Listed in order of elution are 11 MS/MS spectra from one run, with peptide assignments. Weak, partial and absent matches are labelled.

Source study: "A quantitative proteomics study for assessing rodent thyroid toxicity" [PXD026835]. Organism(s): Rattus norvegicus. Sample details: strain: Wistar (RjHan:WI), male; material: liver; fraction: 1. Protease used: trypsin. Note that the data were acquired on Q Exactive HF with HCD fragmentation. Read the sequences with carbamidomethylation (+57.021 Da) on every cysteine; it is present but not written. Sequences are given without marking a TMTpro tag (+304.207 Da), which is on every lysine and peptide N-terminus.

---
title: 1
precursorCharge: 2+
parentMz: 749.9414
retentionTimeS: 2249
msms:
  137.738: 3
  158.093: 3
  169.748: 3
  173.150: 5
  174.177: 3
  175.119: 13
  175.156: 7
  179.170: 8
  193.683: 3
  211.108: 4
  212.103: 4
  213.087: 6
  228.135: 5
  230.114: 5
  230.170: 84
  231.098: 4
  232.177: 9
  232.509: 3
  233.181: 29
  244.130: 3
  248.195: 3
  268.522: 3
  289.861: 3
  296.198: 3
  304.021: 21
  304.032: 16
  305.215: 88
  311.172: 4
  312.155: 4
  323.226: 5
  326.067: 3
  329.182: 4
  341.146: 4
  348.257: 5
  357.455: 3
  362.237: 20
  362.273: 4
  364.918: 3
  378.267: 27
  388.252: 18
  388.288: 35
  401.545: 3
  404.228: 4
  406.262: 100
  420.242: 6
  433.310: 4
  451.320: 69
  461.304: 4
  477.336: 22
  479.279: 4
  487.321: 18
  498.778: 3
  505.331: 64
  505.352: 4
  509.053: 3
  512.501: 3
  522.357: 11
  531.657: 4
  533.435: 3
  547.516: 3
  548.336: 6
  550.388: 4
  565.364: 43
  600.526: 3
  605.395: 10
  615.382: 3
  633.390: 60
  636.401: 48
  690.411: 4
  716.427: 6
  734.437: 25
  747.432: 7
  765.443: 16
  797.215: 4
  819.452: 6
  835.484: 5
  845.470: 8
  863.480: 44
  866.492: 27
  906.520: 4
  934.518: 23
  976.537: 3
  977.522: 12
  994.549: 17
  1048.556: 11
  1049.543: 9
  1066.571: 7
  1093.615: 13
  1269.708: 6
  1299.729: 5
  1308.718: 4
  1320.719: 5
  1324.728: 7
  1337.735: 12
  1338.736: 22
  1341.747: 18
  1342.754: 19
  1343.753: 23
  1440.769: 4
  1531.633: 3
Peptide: TVQTEANK
Assignment confidence: very high, 99%
Other candidates: none
Error: +2.3 ppm | Share of listed intensity explained: 59% | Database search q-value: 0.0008 | Source protein: Fibrinogen beta chain (Fgb, P14480)
Ion assignments:
451.320 y1
565.364 y2
636.401 y3
765.443 y4
866.492 y5
994.549 y6
1093.615 y7
406.262 b1
505.331 b2
633.390 b3
734.437 b4
863.480 b5
934.518 b6
1048.556 b7
433.310 y1-H2O
548.336 y2-NH3
747.432 y4-H2O
976.537 y6-H2O
977.522 y6-NH3
487.321 b2-H2O
615.382 b3-H2O
716.427 b4-H2O
845.470 b5-H2O
378.267 a1
477.336 a2
605.395 a3
835.484 a5
906.520 a6
212.103 int(QT-H2O)
213.087 int(TE-H2O)
228.135 int(VQ)
230.114 int(QT)
231.098 int(TE)
311.172 int(VQT-H2O)
329.182 int(VQT)
305.215 cleaved tag

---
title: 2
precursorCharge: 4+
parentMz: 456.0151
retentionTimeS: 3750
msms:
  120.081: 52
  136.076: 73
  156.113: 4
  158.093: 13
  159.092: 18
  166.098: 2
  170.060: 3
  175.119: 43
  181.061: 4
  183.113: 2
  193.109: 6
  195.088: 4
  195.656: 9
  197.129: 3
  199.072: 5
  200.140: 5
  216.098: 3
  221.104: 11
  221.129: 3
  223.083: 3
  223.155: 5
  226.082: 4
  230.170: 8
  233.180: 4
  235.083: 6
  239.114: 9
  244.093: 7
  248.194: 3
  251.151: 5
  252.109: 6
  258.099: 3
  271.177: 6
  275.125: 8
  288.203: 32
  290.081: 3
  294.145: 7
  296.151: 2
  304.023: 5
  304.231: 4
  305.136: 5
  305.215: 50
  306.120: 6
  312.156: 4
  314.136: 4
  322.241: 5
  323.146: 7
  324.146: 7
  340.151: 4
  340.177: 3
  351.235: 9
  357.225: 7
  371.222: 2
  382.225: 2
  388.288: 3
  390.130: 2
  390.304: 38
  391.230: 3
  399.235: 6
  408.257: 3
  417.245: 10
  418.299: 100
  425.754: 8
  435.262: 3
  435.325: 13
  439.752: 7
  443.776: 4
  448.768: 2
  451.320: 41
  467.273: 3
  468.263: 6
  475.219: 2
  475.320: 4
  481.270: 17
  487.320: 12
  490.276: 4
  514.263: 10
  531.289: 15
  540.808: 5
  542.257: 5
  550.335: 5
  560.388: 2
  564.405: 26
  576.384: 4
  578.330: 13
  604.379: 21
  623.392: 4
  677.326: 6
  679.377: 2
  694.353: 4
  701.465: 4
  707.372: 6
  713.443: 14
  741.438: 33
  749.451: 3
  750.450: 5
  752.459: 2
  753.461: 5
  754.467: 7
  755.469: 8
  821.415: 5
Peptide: LCENIANHLK with an M+1 precursor
Assignment confidence: very high, 99%
Other candidates: none
Share of listed intensity explained: 31% | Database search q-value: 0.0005 | Source protein: Catalase (Cat, P04762)
Ion assignments:
451.320 y1
564.405 y2
701.465 y3
351.235 y3 2+
408.257 y4 2+
443.776 y5 2+
418.299 b1
578.330 b2
707.372 b3
821.415 b4
435.262 y5-NH3 2+
390.304 a1
550.335 a2
679.377 a3
323.146 int(ANH)
305.215 cleaved tag

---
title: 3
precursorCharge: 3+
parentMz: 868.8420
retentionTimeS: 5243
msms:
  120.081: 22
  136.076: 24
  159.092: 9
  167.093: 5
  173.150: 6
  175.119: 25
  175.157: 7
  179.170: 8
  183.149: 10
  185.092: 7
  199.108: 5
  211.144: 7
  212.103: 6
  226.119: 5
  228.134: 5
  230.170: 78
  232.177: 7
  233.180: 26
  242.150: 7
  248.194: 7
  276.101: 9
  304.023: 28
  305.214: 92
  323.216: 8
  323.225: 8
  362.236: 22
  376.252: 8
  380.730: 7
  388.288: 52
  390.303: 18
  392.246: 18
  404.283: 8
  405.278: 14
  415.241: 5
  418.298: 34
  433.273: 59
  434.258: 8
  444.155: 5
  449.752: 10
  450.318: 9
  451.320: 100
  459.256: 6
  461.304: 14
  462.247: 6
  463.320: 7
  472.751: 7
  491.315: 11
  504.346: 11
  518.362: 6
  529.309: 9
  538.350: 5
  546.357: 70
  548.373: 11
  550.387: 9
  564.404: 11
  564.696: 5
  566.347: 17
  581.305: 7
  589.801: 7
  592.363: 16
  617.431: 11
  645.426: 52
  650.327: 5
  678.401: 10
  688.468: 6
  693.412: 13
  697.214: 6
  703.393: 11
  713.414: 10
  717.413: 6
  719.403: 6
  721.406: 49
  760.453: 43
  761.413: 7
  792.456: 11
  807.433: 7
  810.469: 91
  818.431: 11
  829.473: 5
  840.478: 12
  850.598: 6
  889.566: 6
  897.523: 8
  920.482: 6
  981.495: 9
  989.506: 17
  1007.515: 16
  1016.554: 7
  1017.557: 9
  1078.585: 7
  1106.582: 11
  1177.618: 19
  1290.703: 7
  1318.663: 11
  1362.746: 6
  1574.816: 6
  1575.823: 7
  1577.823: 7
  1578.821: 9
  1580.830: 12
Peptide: GALVDCSVALAKPFDK with an M+1 precursor
Assignment confidence: very high, 99%
Other candidates: none
Share of listed intensity explained: 45% | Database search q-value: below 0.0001
Ion assignments:
451.320 y1
566.347 y2
713.414 y3
810.469 y4
362.236 b1
433.273 b2
546.357 b3
645.426 b4
760.453 b5
920.482 b6
1007.515 b7
1106.582 b8
1177.618 b9
1290.703 b10
897.523 b12 2+
792.456 y4-H2O
989.506 b7-H2O
405.278 a2
518.362 a3
617.431 a4
1078.585 a8
688.468 int(ALAK)
120.081 F immonium
305.214 cleaved tag

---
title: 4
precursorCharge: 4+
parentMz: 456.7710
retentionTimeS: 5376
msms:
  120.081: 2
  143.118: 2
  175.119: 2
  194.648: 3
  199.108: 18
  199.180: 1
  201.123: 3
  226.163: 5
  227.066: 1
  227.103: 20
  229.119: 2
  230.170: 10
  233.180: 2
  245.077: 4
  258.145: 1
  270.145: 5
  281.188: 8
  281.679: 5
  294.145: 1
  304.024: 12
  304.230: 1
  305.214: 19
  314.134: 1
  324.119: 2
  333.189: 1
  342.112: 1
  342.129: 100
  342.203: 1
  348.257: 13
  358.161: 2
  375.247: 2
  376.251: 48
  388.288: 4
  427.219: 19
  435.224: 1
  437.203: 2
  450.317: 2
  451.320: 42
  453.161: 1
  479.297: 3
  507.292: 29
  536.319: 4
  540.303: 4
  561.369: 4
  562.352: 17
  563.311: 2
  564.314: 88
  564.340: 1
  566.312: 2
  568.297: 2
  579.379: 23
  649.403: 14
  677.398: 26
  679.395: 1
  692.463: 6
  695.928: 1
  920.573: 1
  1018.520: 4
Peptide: AMGLPEDLIQK with an M+1 precursor
Assignment confidence: very high, 99%
Other candidates: none
Share of listed intensity explained: 84% | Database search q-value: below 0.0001 | Source protein: Fatty acid-binding protein, liver (Fabp1, P02692)
Ion assignments:
451.320 y1
226.163 y1 2+
579.379 y2
692.463 y3
920.573 y5
376.251 b1
507.292 b2
564.314 b3
677.398 b4
1018.520 b7
561.369 y2-H2O
562.352 y2-NH3
281.679 y2-NH3 2+
348.257 a1
479.297 a2
536.319 a3
649.403 a4
199.108 int(PE-CO)
201.123 int(DL-CO)
227.066 int(ED-H2O)
227.103 int(PE)
229.119 int(DL)
245.077 int(ED)
324.119 int(PED-H2O)
342.129 int(PED)
342.203 int(DLI)
358.161 int(EDL)
568.297 int(PEDLI)
305.214 cleaved tag

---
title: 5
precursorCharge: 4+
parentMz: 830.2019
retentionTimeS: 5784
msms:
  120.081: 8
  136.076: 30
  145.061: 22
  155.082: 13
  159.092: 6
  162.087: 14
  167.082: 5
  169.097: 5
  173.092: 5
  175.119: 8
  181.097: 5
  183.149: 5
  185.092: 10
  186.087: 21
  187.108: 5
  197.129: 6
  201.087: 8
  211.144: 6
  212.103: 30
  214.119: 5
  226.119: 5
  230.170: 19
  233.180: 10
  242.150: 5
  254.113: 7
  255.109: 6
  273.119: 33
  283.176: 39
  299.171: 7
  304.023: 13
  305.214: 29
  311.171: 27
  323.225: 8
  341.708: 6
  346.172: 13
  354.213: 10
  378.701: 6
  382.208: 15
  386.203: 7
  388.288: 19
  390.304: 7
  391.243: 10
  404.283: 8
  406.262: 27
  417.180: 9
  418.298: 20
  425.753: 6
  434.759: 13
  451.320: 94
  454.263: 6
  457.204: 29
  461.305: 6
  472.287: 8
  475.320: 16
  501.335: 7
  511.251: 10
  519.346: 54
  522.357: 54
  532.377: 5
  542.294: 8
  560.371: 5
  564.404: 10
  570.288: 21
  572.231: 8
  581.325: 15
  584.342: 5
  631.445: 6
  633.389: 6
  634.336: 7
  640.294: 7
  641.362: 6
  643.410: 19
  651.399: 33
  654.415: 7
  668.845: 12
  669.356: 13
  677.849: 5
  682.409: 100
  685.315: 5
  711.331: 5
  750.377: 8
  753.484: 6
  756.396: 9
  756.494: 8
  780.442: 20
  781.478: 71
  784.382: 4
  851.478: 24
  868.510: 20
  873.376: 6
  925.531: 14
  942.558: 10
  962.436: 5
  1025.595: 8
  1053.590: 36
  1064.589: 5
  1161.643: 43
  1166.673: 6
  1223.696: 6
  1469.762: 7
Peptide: TIYVSGQIGM(ox)DPSSGQLVPGGVAEEAK with an M+3 precursor
Assignment confidence: high, 85%
Other candidates: something unlisted (very low, 15%)
Share of listed intensity explained: 67% | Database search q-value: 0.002
Ion assignments:
451.320 y1
522.357 y2
651.399 y3
780.442 y4
851.478 y5
1064.589 y8
1161.643 y9
581.325 y9 2+
406.262 b1
519.346 b2
682.409 b3
781.478 b4
868.510 b5
925.531 b6
1053.590 b7
1166.673 b8
1223.696 b9
633.389 y3-H2O
382.208 y4-NH3 2+
501.335 b2-H2O
654.415 a3
753.484 a4
1025.595 a7
145.061 int(SG)
155.082 int(PG)
167.082 int(PS-H2O)
169.097 int(VS-H2O)
173.092 int(AE-CO)
185.092 int(PS)
186.087 int(GQ)
187.108 int(VS)
197.129 int(VP)
201.087 int(AE)
212.103 int(PGG)
214.119 int(GGV)
242.150 int(QI)
255.109 int(SGQ-H2O)
273.119 int(SGQ)
299.171 int(GQI)
311.171 int(VPGG)
386.203 int(SGQI)
457.204 int(PSSGQ)
511.251 int(PGGVAE)
570.288 int(PSSGQL)
136.076 Y immonium
305.214 cleaved tag

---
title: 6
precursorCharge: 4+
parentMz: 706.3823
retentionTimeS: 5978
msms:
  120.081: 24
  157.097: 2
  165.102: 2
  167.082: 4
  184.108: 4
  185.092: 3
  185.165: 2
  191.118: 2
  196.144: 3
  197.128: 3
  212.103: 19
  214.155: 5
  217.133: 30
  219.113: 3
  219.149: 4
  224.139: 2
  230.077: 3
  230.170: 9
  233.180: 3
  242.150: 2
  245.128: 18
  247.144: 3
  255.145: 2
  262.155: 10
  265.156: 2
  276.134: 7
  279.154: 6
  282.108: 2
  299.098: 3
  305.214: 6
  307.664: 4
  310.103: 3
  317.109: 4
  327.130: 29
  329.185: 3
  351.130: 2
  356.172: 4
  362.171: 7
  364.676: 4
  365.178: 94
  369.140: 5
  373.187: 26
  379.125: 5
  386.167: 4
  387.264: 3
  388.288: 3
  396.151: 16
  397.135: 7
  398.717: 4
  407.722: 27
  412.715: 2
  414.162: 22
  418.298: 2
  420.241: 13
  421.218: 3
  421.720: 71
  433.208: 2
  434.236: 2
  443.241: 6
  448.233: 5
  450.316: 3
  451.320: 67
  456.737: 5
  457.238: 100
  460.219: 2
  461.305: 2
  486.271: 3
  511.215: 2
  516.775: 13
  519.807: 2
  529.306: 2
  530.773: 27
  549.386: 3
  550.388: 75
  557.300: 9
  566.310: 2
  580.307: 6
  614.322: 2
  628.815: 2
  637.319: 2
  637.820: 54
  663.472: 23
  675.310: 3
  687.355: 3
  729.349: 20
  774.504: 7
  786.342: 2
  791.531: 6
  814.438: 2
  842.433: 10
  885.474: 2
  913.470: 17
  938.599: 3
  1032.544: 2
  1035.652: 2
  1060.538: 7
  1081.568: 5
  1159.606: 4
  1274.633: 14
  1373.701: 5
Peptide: DHGDLAFVDVPNDSPFQIVK with an M+1 precursor
Assignment confidence: very high, 99%
Other candidates: none
Share of listed intensity explained: 84% | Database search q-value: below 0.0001 | Source protein: Arginase-1 (Arg1, P07824)
Ion assignments:
451.320 y1
550.388 y2
663.472 y3
791.531 y4
938.599 y5
1035.652 y6
420.241 b1
557.300 b2
279.154 b2 2+
614.322 b3
307.664 b3 2+
729.349 b4
365.178 b4 2+
842.433 b5
421.720 b5 2+
913.470 b6
457.238 b6 2+
1060.538 b7
530.773 b7 2+
1159.606 b8
580.307 b8 2+
1274.633 b9
637.820 b9 2+
1373.701 b10
687.355 b10 2+
774.504 y4-NH3
356.172 b4-H2O 2+
412.715 b5-H2O 2+
448.233 b6-H2O 2+
628.815 b9-H2O 2+
529.306 a2
814.438 a5
885.474 a6
1032.544 a7
157.097 int(SP-CO)
167.082 int(SP-H2O)
184.108 int(PN-CO)
185.092 int(SP)
191.118 int(AF-CO)
197.128 int(VP)
212.103 int(PN)
214.155 int(QI-CO)
217.133 int(PF-CO)
219.113 int(AF)
219.149 int(FV-CO)
230.077 int(ND)
242.150 int(QI)
245.128 int(PF)
247.144 int(FV)
276.134 int(FQ)
299.098 int(NDS-H2O)
317.109 int(NDS)
327.130 int(PND)
362.171 int(FVD)
373.187 int(PFQ)
414.162 int(PNDS)
433.208 int(AFVD)
460.219 int(SPFQ)
486.271 int(PFQI)
511.215 int(PNDSP)
120.081 F immonium
305.214 cleaved tag

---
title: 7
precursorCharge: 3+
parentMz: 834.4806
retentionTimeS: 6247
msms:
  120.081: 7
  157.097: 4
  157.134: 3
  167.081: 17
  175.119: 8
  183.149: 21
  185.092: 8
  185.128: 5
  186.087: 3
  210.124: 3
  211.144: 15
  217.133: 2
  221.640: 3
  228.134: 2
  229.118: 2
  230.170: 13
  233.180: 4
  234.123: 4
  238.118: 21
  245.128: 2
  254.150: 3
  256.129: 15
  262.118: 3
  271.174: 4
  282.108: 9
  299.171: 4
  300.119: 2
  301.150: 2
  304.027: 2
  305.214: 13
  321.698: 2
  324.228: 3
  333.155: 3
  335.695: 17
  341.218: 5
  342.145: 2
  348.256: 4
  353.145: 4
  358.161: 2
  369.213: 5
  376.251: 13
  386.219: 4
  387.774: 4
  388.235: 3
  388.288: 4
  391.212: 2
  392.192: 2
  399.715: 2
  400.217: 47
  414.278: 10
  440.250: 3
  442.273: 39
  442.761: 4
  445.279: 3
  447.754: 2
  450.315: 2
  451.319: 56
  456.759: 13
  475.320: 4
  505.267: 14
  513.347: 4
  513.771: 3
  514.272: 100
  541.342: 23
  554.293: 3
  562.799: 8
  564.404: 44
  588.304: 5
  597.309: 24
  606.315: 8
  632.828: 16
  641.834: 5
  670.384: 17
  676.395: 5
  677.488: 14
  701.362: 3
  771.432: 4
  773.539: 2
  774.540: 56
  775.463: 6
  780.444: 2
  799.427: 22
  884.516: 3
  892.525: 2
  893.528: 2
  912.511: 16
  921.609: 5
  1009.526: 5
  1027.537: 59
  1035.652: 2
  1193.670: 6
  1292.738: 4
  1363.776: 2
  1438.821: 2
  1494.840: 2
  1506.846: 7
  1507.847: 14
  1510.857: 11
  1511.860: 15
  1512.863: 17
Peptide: HVEELDPSALANFPLLK
Assignment confidence: very high, 99%
Other candidates: none
Error: +0.5 ppm | Share of listed intensity explained: 80% | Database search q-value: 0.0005 | Source protein: Glutathione S-transferase alpha-3 (Gsta3, P04904)
Ion assignments:
451.319 y1
564.404 y2
677.488 y3
774.540 y4
387.774 y4 2+
921.609 y5
1035.652 y6
442.273 b1
221.640 b1 2+
541.342 b2
271.174 b2 2+
670.384 b3
335.695 b3 2+
799.427 b4
400.217 b4 2+
912.511 b5
456.759 b5 2+
1027.537 b6
514.272 b6 2+
562.799 b7 2+
606.315 b8 2+
641.834 b9 2+
391.212 b4-H2O 2+
447.754 b5-H2O 2+
1009.526 b6-H2O
505.267 b6-H2O 2+
597.309 b8-H2O 2+
632.828 b9-H2O 2+
414.278 a1
513.347 a2
771.432 a4
884.516 a5
157.097 int(PS-CO)
157.134 int(AL-CO)
167.081 int(PS-H2O)
183.149 int(PL-CO)
185.092 int(PS)
185.128 int(AL)
186.087 int(AN)
211.144 int(PL)
217.133 int(FP-CO)
229.118 int(VE)
234.123 int(NF-CO)
238.118 int(PSA-H2O)
245.128 int(FP)
256.129 int(PSA)
262.118 int(NF)
282.108 int(DPS-H2O)
299.171 int(LAN)
300.119 int(DPS)
324.228 int(PLL)
333.155 int(ANF)
358.161 int(VEE)
369.213 int(PSAL)
440.250 int(PSALA)
554.293 int(PSALAN)
120.081 F immonium
305.214 cleaved tag

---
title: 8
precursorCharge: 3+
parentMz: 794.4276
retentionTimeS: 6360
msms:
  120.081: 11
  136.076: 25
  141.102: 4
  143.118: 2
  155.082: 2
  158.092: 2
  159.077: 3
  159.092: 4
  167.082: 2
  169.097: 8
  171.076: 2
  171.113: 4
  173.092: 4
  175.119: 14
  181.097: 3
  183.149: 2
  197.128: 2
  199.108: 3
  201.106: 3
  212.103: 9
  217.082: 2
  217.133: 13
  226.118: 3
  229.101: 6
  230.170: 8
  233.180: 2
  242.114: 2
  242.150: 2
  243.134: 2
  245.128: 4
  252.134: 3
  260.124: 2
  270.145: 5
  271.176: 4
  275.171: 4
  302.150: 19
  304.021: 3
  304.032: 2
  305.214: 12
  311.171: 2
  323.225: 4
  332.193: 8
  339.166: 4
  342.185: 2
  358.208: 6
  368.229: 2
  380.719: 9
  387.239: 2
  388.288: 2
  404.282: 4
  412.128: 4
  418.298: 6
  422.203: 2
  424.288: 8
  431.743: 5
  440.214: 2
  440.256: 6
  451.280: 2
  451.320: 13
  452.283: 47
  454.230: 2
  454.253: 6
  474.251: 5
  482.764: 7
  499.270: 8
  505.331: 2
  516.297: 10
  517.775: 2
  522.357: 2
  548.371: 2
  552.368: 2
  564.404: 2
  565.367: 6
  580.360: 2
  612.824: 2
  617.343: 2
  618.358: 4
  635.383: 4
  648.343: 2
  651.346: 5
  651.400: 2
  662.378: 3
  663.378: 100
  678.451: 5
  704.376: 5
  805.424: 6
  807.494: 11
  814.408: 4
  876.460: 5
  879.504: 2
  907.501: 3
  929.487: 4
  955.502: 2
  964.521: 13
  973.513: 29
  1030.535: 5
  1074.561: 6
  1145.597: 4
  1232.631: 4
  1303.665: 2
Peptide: FPNPFGLASATPATSTPMIR with an M+1 precursor
Assignment confidence: very high, 99%
Other candidates: none
Share of listed intensity explained: 63% | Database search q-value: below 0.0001
Ion assignments:
175.119 y1
516.297 y4
617.343 y5
704.376 y6
805.424 y7
876.460 y8
973.513 y9
1074.561 y10
1145.597 y11
1232.631 y12
1303.665 y13
452.283 b1
663.378 b3
907.501 b5
964.521 b6
158.092 y1-NH3
271.176 y2-NH3
499.270 y4-NH3
955.502 y9-H2O
424.288 a1
635.383 a3
879.504 a5
141.102 int(PA-CO)
143.118 int(GL-CO)
155.082 int(AT-H2O)
159.077 int(AS)
169.097 int(PA)
171.113 int(GL)
173.092 int(AT)
181.097 int(TP-H2O)
199.108 int(TP)
201.106 int(PM-CO)
212.103 int(PN)
217.133 int(PF-CO)
229.101 int(PM)
242.114 int(SAT-H2O)
242.150 int(GLA)
245.128 int(PF)
252.134 int(ATP-H2O)
260.124 int(SAT)
270.145 int(ATP)
302.150 int(PFG)
342.185 int(PMI)
120.081 F immonium
305.214 cleaved tag

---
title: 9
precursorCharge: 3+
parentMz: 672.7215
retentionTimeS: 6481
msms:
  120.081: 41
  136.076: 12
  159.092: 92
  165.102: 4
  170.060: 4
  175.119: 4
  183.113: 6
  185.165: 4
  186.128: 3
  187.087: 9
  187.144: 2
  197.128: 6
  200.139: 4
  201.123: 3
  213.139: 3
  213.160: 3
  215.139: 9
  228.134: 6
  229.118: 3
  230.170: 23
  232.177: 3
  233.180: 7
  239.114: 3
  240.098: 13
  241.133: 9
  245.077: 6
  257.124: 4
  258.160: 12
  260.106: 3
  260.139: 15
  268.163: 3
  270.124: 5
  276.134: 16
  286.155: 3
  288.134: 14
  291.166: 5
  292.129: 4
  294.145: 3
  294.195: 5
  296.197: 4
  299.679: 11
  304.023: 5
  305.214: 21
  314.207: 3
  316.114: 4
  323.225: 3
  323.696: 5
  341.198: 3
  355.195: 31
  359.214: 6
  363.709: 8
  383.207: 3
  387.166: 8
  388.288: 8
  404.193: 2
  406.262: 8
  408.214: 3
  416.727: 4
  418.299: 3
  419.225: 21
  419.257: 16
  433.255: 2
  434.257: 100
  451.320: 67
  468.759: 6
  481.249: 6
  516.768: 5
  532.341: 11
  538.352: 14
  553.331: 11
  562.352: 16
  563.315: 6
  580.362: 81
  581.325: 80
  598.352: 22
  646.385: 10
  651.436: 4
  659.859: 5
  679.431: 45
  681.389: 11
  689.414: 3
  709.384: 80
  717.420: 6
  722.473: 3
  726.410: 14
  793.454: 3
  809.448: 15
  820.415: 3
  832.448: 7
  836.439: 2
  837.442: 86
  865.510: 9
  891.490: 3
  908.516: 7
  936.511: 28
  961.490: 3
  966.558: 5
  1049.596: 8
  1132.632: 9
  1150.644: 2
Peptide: EFQQVLTWVEK with an M+1 precursor
Assignment confidence: very high, 99%
Other candidates: none
Share of listed intensity explained: 70% | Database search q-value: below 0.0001
Ion assignments:
451.320 y1
580.362 y2
679.431 y3
865.510 y4
433.255 y4 2+
966.558 y5
434.257 b1
581.325 b2
709.384 b3
837.442 b4
936.511 b5
1049.596 b6
1150.644 b7
562.352 y2-H2O
563.315 b2-H2O
820.415 b4-NH3
1132.632 b7-H2O
406.262 a1
553.331 a2
681.389 a3
809.448 a4
908.516 a5
185.165 int(VL-CO)
187.144 int(LT-CO)
197.128 int(LT-H2O)
200.139 int(QV-CO)
201.123 int(VE-CO)
213.160 int(VL)
215.139 int(LT)
228.134 int(QV)
229.118 int(VE)
257.124 int(QQ)
258.160 int(WV-CO)
260.139 int(TW-CO)
270.124 int(TW-H2O)
276.134 int(FQ)
286.155 int(WV)
288.134 int(TW)
296.197 int(VLT-H2O)
314.207 int(VLT)
404.193 int(FQQ)
120.081 F immonium
159.092 W immonium
305.214 cleaved tag

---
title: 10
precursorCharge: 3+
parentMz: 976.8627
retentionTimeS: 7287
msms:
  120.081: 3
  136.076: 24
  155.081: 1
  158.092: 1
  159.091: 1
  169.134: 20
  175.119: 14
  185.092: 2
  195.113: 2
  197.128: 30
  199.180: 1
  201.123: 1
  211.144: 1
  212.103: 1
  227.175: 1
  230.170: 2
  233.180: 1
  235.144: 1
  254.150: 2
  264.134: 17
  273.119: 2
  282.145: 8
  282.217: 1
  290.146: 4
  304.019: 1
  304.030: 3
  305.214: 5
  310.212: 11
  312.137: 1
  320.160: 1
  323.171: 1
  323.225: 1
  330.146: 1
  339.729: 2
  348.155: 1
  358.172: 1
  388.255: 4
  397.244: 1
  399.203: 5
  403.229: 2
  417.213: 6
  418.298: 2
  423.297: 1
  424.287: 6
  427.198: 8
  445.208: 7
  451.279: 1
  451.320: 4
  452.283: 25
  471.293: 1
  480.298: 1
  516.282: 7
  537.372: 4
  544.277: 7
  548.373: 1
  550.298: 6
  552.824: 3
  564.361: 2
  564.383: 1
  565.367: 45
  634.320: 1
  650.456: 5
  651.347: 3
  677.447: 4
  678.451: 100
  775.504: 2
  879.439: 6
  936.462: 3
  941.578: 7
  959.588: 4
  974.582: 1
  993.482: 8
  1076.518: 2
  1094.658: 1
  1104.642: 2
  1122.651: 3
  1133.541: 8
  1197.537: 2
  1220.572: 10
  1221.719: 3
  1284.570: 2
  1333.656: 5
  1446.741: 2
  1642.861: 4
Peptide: FILPPSYVPVILSGM(ox)GGPMTFIDR with an M+1 precursor
Assignment confidence: very high, 99%
Other candidates: none
Share of listed intensity explained: 86% | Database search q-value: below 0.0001
Ion assignments:
175.119 y1
290.146 y2
403.229 y3
550.298 y4
651.347 y5
879.439 y7
936.462 y8
993.482 y9
1197.537 y11
1284.570 y12
452.283 b1
565.367 b2
678.451 b3
775.504 b4
959.588 b6
1122.651 b7
1221.719 b8
158.092 y1-NH3
273.119 y2-NH3
634.320 y5-NH3
1076.518 y10-CH4SO
1133.541 y11-CH4SO
1220.572 y12-CH4SO
1333.656 y13-CH4SO
1446.741 y14-CH4SO
1642.861 y16-CH4SO
941.578 b6-H2O
1104.642 b7-H2O
424.287 a1
537.372 a2
650.456 a3
1094.658 a7
155.081 int(GP)
169.134 int(VP-CO)
185.092 int(PS)
195.113 int(PP)
197.128 int(VP)
199.180 int(IL-CO)
201.123 int(LS)
211.144 int(LP)
212.103 int(GGP)
227.175 int(IL)
264.134 int(PPS-H2O)
282.145 int(PPS)
310.212 int(PVI)
312.137 int(PMT-H2O)
330.146 int(PMT)
348.155 int(PSY)
423.297 int(PVIL)
445.208 int(PPSY)
544.277 int(PPSYV)
120.081 F immonium
136.076 Y immonium
305.214 cleaved tag

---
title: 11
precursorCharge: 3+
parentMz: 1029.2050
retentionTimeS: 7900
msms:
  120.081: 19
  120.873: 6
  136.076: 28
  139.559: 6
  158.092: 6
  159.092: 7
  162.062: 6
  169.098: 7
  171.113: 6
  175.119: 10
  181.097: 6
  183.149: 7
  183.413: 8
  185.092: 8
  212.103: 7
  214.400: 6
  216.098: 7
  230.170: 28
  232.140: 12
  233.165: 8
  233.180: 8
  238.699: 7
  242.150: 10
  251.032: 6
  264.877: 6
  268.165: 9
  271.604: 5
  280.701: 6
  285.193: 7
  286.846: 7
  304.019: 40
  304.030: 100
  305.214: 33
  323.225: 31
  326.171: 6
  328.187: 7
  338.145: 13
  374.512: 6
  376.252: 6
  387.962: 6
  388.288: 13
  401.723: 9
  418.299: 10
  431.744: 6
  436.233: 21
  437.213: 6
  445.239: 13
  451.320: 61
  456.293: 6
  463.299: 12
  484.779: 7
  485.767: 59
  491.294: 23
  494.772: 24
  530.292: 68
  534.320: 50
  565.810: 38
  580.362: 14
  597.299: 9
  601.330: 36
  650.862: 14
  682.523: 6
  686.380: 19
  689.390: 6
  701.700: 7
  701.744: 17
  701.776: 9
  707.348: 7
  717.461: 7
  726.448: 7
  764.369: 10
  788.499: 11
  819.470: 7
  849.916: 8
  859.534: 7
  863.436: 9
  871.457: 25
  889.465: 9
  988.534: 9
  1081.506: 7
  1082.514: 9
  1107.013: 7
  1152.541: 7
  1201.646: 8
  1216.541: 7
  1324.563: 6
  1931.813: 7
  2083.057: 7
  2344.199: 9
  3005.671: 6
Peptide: SAAPGGGSVAAAVAALGAALASM(ox)VGQMTYGR with an M+2 precursor
Assignment confidence: very low, 30%
Other candidates: SAAPGGGSVAAAVAALGAALASMVGQM(ox)TYGR with an M+2 precursor (very low, 30%); something unlisted (low, 40%)
Localization is not certain.
Ion assignments (first sequence):
175.119 y1
232.140 y2
1216.541 y11
534.320 b3
889.465 b8
988.534 b9
1201.646 b12
158.092 y1-NH3
1081.506 y10-CH4SO
1152.541 y11-CH4SO
871.457 b8-H2O
136.076 Y immonium
305.214 cleaved tag
1082.514 y10-CH4SO iso1